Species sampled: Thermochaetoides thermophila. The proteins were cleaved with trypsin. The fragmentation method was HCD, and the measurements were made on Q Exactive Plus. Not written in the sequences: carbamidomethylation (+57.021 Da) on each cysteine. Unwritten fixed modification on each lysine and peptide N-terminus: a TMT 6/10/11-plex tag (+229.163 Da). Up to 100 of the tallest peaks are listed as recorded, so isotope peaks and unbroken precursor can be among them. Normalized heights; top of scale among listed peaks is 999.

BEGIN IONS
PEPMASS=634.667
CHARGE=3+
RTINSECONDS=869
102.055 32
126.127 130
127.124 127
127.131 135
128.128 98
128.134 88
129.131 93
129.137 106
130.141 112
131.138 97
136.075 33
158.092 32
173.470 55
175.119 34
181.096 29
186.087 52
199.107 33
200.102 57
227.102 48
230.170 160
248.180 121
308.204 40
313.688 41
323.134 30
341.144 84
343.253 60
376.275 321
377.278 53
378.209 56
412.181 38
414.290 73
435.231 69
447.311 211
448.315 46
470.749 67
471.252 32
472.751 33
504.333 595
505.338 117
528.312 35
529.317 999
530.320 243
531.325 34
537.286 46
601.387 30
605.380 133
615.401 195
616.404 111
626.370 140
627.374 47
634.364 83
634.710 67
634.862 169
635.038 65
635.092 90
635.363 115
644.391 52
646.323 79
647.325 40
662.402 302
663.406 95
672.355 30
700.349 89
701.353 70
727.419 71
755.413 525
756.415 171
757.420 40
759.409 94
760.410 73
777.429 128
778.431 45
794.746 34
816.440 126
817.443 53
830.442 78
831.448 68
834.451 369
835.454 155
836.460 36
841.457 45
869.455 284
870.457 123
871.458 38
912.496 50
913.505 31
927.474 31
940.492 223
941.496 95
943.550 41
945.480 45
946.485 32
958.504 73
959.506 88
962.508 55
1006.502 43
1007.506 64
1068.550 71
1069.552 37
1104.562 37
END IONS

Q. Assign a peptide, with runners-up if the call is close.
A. LADPENAQGDGTGAK
Confidence: secure

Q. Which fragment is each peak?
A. 102.055 -> immonium E, 126.127 -> reporter, 127.124 -> reporter, 127.131 -> reporter, 128.128 -> reporter, 128.134 -> reporter, 129.131 -> reporter, 129.137 -> reporter, 130.141 -> reporter, 131.138 -> reporter, 158.092 -> internal NA-28, 186.087 -> internal NA, 199.107 -> internal PE-28, 200.102 -> internal AQ, 227.102 -> internal PE, 230.170 -> intact tag, 323.134 -> internal PEN-18, 341.144 -> internal PEN, 343.253 -> b1, 376.275 -> y1, 377.278 -> y1 iso1, 412.181 -> internal PENA, 414.290 -> b2, 447.311 -> y2, 448.315 -> y2 iso1, 472.751 -> y8-18^2, 504.333 -> y3, 505.338 -> y3 iso1, 529.317 -> b3, 530.320 -> b3 iso1, 531.325 -> b3 iso2, 605.380 -> y4, 626.370 -> b4, 627.374 -> b4 iso1, 644.391 -> y5-18, 662.402 -> y5, 663.406 -> y5 iso1, 727.419 -> a5, 755.413 -> b5, 756.415 -> b5 iso1, 757.420 -> b5 iso2, 777.429 -> y6, 778.431 -> y6 iso1, 816.440 -> y7-18, 817.443 -> y7-18 iso1, 834.451 -> y7, 835.454 -> y7 iso1, 836.460 -> y7 iso2, 841.457 -> a6, 869.455 -> b6, 870.457 -> b6 iso1, 871.458 -> b6 iso2, 912.496 -> a7, 913.505 -> a7 iso1, 940.492 -> b7, 941.496 -> b7 iso1, 945.480 -> y8-17, 946.485 -> y8-17 iso1, 962.508 -> y8, 1068.550 -> b8, 1069.552 -> b8 iso1
Another precursor seems to contribute: AEESIAQPTEPAAK (3+), giving 615.401 -> y4, 646.323 -> b4, 759.409 -> b5, 830.442 -> b6, 958.504 -> b7